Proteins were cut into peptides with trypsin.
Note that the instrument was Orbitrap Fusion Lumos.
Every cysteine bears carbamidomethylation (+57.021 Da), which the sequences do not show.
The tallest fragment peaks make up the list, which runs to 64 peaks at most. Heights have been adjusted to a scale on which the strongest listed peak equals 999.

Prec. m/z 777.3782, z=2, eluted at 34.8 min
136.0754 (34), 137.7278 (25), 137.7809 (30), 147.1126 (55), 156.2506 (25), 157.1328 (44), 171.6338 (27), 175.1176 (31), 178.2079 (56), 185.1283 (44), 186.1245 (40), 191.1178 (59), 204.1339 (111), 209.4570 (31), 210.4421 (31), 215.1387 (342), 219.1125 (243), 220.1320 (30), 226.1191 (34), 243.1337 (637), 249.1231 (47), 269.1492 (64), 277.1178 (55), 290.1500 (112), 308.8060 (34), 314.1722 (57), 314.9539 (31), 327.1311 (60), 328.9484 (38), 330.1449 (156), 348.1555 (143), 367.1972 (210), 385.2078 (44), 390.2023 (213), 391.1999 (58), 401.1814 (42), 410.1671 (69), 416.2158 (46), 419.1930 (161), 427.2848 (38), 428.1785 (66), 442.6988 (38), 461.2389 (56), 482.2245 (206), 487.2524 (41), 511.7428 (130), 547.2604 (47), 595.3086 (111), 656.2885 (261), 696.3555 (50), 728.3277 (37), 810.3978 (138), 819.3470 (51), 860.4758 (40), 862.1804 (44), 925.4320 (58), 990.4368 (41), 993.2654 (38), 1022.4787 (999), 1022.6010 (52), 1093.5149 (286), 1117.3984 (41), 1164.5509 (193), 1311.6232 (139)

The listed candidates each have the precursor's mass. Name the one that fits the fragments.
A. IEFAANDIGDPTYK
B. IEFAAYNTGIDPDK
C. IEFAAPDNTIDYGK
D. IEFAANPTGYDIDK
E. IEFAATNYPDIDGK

Choose C, IEFAAPDNTIDYGK. The number of matched b and y ions is 10 for A, 10 for B, 17 for C, 10 for D and 11 for E.

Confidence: confident, 99%
Marked peaks:
| m/z | ion |
|---|---|
| 147.1126 | y1+ |
| 204.1339 | y2+ |
| 367.1972 | y3+ |
| 482.2245 | y4+ |
| 595.3086 | y5+ |
| 696.3555 | y6+ |
| 810.3978 | y7+ |
| 925.4320 | y8+ |
| 1022.4787 | y9+ |
| 511.7428 | y9++ |
| 1093.5149 | y10+ |
| 547.2604 | y10++ |
| 1164.5509 | y11+ |
| 1311.6232 | y12+ |
| 243.1337 | b2+ |
| 390.2023 | b3+ |
| 461.2389 | b4+ |
| 186.1245 | y2-H2O+ |
| 215.1387 | a2+ |
| 191.1178 | internal-FA-CO |
| 219.1125 | internal-FA |
| 249.1231 | internal-EF-CO |
| 277.1178 | internal-EF |
| 290.1500 | internal-FAA |
| 327.1311 | internal-PDN |
| 330.1449 | internal-EFA-H2O |
| 348.1555 | internal-EFA |
| 419.1930 | internal-EFAA |
| 428.1785 | internal-PDNT |
| 656.2885 | internal-PDNTID |
| 136.0754 | Y immonium |